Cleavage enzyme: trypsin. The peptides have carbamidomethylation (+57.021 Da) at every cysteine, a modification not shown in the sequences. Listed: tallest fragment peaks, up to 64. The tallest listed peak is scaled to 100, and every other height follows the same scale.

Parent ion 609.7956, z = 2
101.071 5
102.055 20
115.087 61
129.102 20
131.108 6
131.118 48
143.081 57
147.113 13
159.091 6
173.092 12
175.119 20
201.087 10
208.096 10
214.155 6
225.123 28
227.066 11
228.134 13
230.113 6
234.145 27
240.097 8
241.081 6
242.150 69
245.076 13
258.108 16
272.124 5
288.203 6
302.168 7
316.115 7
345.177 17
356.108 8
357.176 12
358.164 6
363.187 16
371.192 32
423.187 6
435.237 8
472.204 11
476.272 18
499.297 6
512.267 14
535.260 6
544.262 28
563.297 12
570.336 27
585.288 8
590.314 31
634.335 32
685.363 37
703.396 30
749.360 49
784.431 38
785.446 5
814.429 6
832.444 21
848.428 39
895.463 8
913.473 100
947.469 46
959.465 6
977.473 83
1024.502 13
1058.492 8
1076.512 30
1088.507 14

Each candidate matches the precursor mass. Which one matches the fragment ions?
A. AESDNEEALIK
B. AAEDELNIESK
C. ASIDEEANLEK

Candidate B. Matched b and y ion counts: 2 for A, 11 for B and 1 for C.

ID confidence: 99%
Fragment ions: y1 = 147.113; y2 = 234.145; y3 = 363.187; y4 = 476.272; y5 = 590.314; y6 = 703.396; y7 = 832.444; y8 = 947.469; y9 = 1076.512; b2 = 143.081; b3 = 272.124; y1-H2O = 129.102; y3-H2O = 345.177; y7-H2O = 814.429; y9-H2O = 1058.492; a2 = 115.087; int. AED = 316.115; int. ELN = 357.176; int. DEL = 358.164; int. DELN = 472.204; Imm-E = 102.055
Likely also present: IQEVDAQM(ox)LR, charge 2, m/z 609.81; its peaks: y1 = 175.119; b2 = 242.150; y2 = 288.203; b3 = 371.192; y3 = 435.237; y4 = 563.297; b5 = 585.288; y5 = 634.335; y6 = 749.360; y7 = 848.428; y8 = 977.473